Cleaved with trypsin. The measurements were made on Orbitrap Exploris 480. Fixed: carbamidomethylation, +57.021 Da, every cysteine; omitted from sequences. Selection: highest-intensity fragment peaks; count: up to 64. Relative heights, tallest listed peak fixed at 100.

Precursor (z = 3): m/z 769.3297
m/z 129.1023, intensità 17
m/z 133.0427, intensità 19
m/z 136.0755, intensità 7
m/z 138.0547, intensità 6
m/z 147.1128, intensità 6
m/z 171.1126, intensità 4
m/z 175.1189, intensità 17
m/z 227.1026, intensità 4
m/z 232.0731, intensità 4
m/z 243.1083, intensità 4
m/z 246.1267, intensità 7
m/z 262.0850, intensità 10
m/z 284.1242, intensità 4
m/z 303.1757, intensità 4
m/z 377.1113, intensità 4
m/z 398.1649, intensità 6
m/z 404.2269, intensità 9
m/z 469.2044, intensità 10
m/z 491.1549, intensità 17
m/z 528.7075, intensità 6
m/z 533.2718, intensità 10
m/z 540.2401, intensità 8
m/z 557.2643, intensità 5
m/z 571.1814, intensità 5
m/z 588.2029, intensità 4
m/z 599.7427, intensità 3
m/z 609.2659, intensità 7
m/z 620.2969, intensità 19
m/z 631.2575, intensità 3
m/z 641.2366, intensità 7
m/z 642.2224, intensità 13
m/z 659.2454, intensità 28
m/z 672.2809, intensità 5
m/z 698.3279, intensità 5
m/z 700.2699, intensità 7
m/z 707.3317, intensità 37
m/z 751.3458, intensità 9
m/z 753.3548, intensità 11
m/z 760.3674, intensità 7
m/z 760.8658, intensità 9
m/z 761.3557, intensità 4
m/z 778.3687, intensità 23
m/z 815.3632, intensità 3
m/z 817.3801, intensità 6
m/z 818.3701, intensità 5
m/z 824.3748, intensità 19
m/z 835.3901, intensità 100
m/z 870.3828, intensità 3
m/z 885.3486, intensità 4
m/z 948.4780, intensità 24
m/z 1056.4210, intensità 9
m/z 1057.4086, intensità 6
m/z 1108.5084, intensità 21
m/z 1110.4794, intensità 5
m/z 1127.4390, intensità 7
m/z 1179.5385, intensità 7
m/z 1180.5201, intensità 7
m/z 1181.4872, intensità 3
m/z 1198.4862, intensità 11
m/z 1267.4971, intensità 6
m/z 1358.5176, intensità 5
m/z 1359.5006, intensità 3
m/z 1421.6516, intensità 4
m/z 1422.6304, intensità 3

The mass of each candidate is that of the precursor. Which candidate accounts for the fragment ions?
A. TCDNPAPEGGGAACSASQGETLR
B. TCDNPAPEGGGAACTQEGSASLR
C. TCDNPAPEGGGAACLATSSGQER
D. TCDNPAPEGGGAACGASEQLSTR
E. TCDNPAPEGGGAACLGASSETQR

Choice E, TCDNPAPEGGGAACLGASSETQR. Matching b and y ions: 16 for A, 16 for B, 17 for C, 16 for D and 23 for E.

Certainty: 99%
Labelled peaks:
- 835.3901: y8
- 707.3317: y6
- 659.2454: b6
- 948.4780: y9
- 778.3687: y7
- 1108.5084: y10
- 824.3748: y17^2
- 133.0427: immonium C(cam)
- 620.2969: y5
- 175.1189: y1
- 491.1549: b4
- 642.2224: b6-NH3
- 1198.4862: b13
- 262.0850: b2
- 469.2044: internal-PEGGGA
- 533.2718: y4
- 1056.4210: b11
- 404.2269: y3
- 1179.5385: y11
- 1127.4390: b12
- 760.3674: y7-H2O
- 641.2366: b6-H2O
- 398.1649: internal-DNPA
- 817.3801: y8-H2O
- 1358.5176: b14
- 818.3701: y8-NH3
- 571.1814: b5-NH3
- 588.2029: b5
- 243.1083: internal-GGGA
- 227.1026: internal-PE
- 377.1113: b3
- 284.1242: internal-PEG
- 171.1126: internal-LG
- 761.3557: y7-NH3
- 1421.6516: y15
- 232.0731: internal-AC
- 303.1757: y2
- 885.3486: b8
- 815.3632: y17-H2O^2